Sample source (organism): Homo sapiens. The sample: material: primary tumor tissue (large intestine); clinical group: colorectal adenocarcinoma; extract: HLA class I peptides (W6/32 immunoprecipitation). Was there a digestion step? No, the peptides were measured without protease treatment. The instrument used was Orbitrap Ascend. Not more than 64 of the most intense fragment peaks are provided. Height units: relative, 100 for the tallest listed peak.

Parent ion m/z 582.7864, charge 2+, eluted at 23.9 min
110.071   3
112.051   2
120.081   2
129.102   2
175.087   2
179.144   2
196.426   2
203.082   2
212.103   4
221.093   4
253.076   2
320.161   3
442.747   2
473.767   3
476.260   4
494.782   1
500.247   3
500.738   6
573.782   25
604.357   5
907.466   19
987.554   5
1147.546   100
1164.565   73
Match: QESSEKRPGF (99%)
Calculated monoisotopic mass: 1163.5571 Da
Precursor mass error: +1.0 ppm
Cleavages seen: 5 of 9
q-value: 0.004
Protein match: Inactive rhomboid protein 2 (RHBDF2, Q6PJF5)
Organism: Homo sapiens
Neutral mass: 1163.558 Da
Interpreted peaks:
110.071   3 n/a
112.051   2 n/a
120.081   2 imm. F
129.102   2 n/a
175.087   2 n/a
179.144   2 n/a
196.426   2 n/a
203.082   2 n/a
212.103   4 n/a
221.093   4 n/a
253.076   2 n/a
320.161   3 y3
442.747   2 n/a
473.767   3 n/a
476.260   4 y4
494.782   1 n/a
500.247   3 b9^2
500.738   6 n/a
573.782   25 prec-H2O^2
604.357   5 y5
907.466   19 y8
987.554   5 n/a
1147.546   100 n/a
1164.565   73 prec